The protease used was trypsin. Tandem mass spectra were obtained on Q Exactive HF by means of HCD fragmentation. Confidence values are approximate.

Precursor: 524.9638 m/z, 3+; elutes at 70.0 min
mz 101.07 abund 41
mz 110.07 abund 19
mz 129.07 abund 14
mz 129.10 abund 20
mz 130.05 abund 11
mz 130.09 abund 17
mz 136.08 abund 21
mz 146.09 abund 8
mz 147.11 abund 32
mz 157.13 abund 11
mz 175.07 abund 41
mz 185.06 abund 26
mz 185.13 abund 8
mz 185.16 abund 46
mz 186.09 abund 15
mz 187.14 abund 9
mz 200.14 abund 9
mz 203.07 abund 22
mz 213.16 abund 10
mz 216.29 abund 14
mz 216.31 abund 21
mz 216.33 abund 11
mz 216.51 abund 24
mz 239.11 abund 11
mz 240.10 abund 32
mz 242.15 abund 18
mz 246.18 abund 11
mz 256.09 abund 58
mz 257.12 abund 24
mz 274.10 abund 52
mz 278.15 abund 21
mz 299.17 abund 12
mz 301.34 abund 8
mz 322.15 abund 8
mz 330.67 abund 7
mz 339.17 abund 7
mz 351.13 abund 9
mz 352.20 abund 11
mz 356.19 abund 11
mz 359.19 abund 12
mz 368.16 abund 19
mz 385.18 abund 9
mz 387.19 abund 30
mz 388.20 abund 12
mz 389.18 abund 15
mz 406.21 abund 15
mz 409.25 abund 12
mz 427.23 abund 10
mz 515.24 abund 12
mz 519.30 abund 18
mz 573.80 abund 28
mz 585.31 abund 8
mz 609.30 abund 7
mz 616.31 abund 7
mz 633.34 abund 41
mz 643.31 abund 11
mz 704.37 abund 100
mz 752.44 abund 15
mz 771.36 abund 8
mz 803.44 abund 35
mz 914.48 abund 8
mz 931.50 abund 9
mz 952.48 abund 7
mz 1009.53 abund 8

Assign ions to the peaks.
185.16	a2
101.07	immonium Q
803.44	b7-H2O
147.11	y1
573.80	y9++
136.08	immonium Y
129.10	y1-H2O
110.07	immonium H
130.09	y1-NH3
752.44	y6
409.25	y3
352.20	TIH internal
246.18	y2
213.16	b2
1009.53	y8

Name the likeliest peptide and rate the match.
IVTIHQEPFVYVK
Estimated confidence: 99%

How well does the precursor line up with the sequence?
That is an error of -1.0 ppm, since the calculated m/z is 524.9643.

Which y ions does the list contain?
y1, y2, y3, y6, y8 and y9.